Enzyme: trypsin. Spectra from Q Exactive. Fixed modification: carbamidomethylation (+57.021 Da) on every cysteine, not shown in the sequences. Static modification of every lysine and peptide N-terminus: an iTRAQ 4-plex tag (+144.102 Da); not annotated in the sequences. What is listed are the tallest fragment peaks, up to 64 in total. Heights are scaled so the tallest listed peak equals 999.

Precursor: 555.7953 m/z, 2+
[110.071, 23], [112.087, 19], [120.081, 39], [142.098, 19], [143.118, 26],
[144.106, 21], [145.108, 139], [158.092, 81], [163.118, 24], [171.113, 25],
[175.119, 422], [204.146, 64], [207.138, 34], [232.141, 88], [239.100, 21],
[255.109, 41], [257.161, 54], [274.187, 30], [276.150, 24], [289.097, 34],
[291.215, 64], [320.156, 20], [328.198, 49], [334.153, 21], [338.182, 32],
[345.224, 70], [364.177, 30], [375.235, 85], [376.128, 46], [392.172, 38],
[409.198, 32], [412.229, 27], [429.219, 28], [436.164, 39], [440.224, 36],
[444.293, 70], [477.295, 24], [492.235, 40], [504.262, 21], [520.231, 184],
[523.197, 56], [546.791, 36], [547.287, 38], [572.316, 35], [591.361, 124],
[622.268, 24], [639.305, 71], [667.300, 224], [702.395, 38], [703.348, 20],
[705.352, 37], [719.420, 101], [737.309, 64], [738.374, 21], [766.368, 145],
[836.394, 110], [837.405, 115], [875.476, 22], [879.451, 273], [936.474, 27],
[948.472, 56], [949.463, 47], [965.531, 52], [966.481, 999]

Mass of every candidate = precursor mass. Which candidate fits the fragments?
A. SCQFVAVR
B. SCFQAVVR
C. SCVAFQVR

Choice A (SCQFVAVR).

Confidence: high, 99%
Peak labels: 112.087 (Imm-R-NH3); 120.081 (Imm-F); 143.118 (internal-VA-CO); 145.108 (whole tag); 158.092 (y1-NH3); 171.113 (internal-VA); 175.119 (y1); 204.146 (a1); 232.141 (b1); 257.161 (y2-NH3); 274.187 (y2); 289.097 (internal-CQ); 328.198 (y3-NH3); 345.224 (y3); 364.177 (a2); 392.172 (b2); 436.164 (internal-CQF); 440.224 (y7^2); 444.293 (y4); 492.235 (a3); 520.231 (b3); 546.791 (prec-H2O^2); 547.287 (prec-NH3^2); 591.361 (y5); 639.305 (a4); 667.300 (b4); 702.395 (y6-NH3); 719.420 (y6); 738.374 (a5); 766.368 (b5); 837.405 (b6); 879.451 (y7); 936.474 (b7)